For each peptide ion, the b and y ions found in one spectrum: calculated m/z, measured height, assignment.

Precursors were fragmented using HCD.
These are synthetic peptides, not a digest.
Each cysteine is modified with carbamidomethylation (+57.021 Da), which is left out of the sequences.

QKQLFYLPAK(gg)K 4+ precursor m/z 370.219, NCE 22
(557.341 100) "y4";
(279.174 39) "y4^2";
(460.288 11) "y3";
(389.251 10) "y2";
(670.425 9) "y5";
(335.716 6) "y5^2";
(808.435 6) "b6";
(385.219 5) "b3";
(404.721 5) "b6^2";
(461.263 4) "b7^2";
(498.303 4) "b4";
(327.524 3) "y7^3";
(417.248 3) "y6^2";
(645.372 3) "b5";
(147.113 2) "y1";
(257.161 2) "b2";
(323.190 2) "b5^2";
(833.488 2) "y6";
(249.655 1) "b4^2";
(278.501 1) "y6^3";
(490.782 1) "y7^2";
(545.308 1) "b9^2";
(921.519 1) "b7"

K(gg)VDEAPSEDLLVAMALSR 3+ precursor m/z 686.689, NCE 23
(648.350 100) "y6";
(747.418 86) "y7";
(656.325 73) "b11^2";
(577.313 56) "y5";
(599.783 55) "b10^2";
(705.859 45) "b12^2";
(741.378 44) "b13^2";
(657.320 31) "b5";
(860.502 29) "y8";
(446.272 28) "y4";
(543.241 27) "b9^2";
(1198.559 26) "b10";
(1085.475 22) "b9";
(375.235 20) "y3";
(262.151 17) "y2";
(842.417 17) "b15^2";
(1311.643 12) "b11";
(806.898 10) "b14^2";
(586.283 9) "b4";
(374.213 7) "y7^2";
(175.119 6) "y1";
(430.755 6) "y8^2";
(701.374 5) "y13^2";
(898.959 4) "b16^2";
(342.214 3) "b2";
(841.405 3) "b7";
(1088.613 3) "y10";
(942.475 2) "b17^2";
(970.448 2) "b8";
(973.586 2) "y9";
(289.160 1) "y5^2";
(485.727 1) "b8^2"

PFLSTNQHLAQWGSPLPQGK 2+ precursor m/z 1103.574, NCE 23
(429.246 100) "y4";
(639.382 36) "y6";
(783.436 32) "y8";
(1038.537 32) "b9";
(1168.611 29) "y11";
(925.453 28) "b8";
(981.513 24) "y18^2";
(1002.010 23) "b18^2";
(969.515 21) "y9";
(1109.574 21) "b10";
(1097.574 20) "y10";
(1423.712 20) "b12";
(1777.902 19) "b16";
(1237.632 18) "b11";
(1567.765 17) "b14";
(924.971 16) "y17^2";
(1418.754 14) "y13";
(726.414 9) "y7";
(1281.695 9) "y12";
(1030.521 6) "b19^2";
(1055.047 6) "y19^2";
(881.455 5) "y16^2"

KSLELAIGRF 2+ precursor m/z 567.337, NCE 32
(1005.573 100) "y9";
(676.414 57) "y6";
(563.330 54) "y5";
(918.541 53) "y8";
(805.457 48) "y7";
(492.293 20) "y4";
(379.209 15) "y3";
(216.134 12) "b2";
(484.798 9) "b9^2";
(166.086 7) "y1";
(329.218 7) "b3";
(458.261 7) "b4";
(571.345 7) "b5";
(642.382 6) "b6";
(755.466 3) "b7";
(322.187 1) "y2"

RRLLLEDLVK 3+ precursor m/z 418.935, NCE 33
(448.769 100) "b7^2";
(505.311 14) "b8^2";
(147.113 13) "y1";
(391.256 5) "b6^2";
(554.846 3) "b9^2";
(246.181 2) "y2";
(896.531 2) "b7";
(1009.615 1) "b8"